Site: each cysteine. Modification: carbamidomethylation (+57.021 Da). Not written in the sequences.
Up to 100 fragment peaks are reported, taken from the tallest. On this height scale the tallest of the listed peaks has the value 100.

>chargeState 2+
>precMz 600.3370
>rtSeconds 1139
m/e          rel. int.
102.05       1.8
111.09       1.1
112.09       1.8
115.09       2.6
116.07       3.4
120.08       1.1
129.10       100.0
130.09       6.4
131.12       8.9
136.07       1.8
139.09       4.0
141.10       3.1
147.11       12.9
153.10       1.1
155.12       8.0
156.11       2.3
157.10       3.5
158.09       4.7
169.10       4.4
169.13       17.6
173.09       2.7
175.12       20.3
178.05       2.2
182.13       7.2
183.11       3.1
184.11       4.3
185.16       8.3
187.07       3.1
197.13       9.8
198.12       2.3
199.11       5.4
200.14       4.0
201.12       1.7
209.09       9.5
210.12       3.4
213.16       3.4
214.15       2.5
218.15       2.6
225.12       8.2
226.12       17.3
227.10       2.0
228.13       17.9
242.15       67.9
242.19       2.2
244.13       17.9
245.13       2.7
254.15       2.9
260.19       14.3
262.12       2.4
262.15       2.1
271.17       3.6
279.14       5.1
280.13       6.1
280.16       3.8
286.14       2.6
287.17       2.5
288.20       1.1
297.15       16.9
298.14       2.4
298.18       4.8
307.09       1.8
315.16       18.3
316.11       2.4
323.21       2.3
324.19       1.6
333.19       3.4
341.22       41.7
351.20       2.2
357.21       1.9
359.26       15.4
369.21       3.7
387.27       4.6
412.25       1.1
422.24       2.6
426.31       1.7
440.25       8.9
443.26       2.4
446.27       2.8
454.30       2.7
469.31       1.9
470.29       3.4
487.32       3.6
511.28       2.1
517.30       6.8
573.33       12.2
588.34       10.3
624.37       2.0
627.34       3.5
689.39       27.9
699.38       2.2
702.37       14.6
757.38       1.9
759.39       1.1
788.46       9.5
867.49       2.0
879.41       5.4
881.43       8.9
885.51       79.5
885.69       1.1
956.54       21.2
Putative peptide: DKAPVTAAIASR - 99%
Mods: none
Elemental formula: C51H90N16O17
Monoisotopic mass: 1198.6670 Da
Mass error: -6.3 ppm
Bond coverage: 10 of 11
Protein: ATP-dependent RNA helicase (SCO4096, Q9RKJ0)
Residues: 288-299
Measured neutral mass: 1198.659 Da
Order not fixed by the main ion series: D1-K2
Annotated peaks: y9+ (885.51); y7+ (689.39); y10+ (956.54); y1+ (175.12); b3+ (315.16); b2+ (244.13); b2-H2O+ (226.12); b3-H2O+ (297.15); y6+ (588.34); y8+ (788.46); internal PVTAA (440.25); y5+ (517.30); internal PVT (298.18); y1-NH3+ (158.09); internal PVT-H2O (280.16); internal APVT (369.21); y3+ (333.19); y4+ (446.27); a3+ (287.17); y9++ (443.26); b3-NH3+ (298.14); y2+ (262.15); b5+ (511.28); b9+ (867.49); b2-NH3+ (227.10); internal TAAI (357.21); immonium R-NH3 (112.09)

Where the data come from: The sample was sourced from Streptomyces coelicolor A3(2). The sample: strain: A3(2); material: 70S ribosome fraction; genotype: wild type; treatment: untreated. The protease here was trypsin. MS/MS on Q Exactive, fragmentation by HCD.